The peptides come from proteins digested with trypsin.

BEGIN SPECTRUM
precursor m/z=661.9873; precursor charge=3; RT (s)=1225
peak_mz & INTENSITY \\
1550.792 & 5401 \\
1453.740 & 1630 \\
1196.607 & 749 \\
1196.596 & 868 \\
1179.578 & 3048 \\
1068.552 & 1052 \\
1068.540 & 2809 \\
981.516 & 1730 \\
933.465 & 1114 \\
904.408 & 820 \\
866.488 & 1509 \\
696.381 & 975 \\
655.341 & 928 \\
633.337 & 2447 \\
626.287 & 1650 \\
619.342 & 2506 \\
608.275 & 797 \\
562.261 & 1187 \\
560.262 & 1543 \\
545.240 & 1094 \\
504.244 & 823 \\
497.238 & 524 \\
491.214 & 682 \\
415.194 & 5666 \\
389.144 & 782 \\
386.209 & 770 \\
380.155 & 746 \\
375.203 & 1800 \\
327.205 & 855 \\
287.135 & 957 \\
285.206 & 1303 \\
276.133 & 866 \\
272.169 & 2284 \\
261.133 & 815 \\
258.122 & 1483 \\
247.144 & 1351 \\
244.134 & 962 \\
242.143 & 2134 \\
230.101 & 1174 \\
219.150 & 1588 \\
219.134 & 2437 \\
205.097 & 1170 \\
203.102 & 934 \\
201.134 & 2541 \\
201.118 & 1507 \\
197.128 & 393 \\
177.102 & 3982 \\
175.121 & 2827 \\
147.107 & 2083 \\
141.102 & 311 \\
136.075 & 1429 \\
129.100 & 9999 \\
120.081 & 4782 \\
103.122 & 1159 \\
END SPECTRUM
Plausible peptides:
- GFDNPSGLQSN(deam)GLHVQGQK - 0.99
Error: -2.3 ppm
Peak assignments:
F immonium	120.08
a2	177.10
b2	205.10
y12^2	655.34
y6	696.38
y8	866.49
y9	981.52
y10	1068.54
y11-17	1179.58
y11	1196.61
y14	1453.74
y15	1550.79